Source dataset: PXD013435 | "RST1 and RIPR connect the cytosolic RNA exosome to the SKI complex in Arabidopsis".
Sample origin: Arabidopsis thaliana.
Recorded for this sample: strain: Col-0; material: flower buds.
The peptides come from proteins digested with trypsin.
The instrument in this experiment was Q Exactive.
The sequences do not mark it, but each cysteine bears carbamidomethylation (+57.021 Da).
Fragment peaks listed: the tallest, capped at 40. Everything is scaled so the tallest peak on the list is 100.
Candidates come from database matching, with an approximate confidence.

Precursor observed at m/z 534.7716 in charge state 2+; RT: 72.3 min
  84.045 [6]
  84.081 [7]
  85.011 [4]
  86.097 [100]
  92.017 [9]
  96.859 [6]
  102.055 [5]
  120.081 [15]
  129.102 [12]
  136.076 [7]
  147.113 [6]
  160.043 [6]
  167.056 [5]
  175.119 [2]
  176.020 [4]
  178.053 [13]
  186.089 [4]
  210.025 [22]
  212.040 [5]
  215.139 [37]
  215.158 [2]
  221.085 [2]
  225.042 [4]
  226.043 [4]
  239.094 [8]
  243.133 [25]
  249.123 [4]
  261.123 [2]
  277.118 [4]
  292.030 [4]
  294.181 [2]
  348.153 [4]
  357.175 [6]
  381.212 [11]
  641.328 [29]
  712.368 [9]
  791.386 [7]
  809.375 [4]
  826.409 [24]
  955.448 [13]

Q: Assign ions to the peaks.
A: 147.113 is y1 +K, 294.181 is y2 +F, 381.212 is y3 +S, 641.328 is y5 +PY, 712.368 is y6 +A, 826.409 is y7 +N, 955.448 is y8 +E, 243.133 is b2 +IE, 357.175 is b3 +N, 129.102 is y1-18, 809.375 is y7-17, 215.139 is a2, 186.089 is internal-NA, 261.123 is internal-PY, 348.153 is internal-PYS, 84.045 is Imm-E-18, 84.081 is Imm-K-17, 86.097 is Imm-L/I, 102.055 is Imm-E, 120.081 is Imm-F, 136.076 is Imm-Y

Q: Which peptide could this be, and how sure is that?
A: {"IENAPYSFK": 0.99}

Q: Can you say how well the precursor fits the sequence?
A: We calculate m/z 534.7717, so the error is -0.1 ppm.

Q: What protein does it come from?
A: Transmembrane 9 superfamily member 8 (TMN8, F4KIB2), residues 95 to 103 (not unique: other genes encoding it, 3).

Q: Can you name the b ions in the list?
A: b2 and b3.

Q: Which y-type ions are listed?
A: y1, y2, y3, y5, y6, y7 and y8.